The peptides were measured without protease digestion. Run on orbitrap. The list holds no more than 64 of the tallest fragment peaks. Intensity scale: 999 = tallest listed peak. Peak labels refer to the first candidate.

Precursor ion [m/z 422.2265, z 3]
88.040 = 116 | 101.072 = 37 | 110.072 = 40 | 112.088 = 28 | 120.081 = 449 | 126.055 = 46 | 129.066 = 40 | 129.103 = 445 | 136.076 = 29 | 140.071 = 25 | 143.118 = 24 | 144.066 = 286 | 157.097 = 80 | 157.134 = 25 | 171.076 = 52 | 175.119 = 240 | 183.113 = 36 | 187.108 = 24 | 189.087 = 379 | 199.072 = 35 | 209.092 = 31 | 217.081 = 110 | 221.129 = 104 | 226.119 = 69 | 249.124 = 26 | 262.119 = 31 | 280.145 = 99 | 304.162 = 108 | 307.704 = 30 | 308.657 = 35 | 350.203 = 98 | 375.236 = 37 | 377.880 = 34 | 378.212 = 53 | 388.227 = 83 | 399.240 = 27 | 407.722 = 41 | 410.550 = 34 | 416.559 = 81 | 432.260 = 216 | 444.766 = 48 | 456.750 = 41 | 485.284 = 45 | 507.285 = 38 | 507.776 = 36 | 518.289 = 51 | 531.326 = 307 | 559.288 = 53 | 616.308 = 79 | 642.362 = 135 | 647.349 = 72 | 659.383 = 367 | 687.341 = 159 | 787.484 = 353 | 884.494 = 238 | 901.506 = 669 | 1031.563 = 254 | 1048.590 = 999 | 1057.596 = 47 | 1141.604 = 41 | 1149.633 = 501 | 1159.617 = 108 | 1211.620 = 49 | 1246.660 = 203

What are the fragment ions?
175.119 [y1 +R], 304.162 [y2 +E], 432.260 [y3 +K], 531.326 [y4 +V], 659.383 [y5 +Q], 787.484 [y6 +K], 1048.590 [y8 +FN], 350.203 [y8^3], 1149.633 [y9 +T], 217.081 [b2 +DT], 642.362 [y5-NH3], 884.494 [y7-NH3], 1031.563 [y8-NH3], 199.072 [b2-H2O], 88.040 [a1], 189.087 [a2], 221.129 [int TF-CO], 249.124 [int TF], 262.119 [int FN], 101.072 [imm(Q)], 112.088 [imm(R-NH3)], 120.081 [imm(F)]

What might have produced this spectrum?
1. DTFNKQVKER (confidence 99%)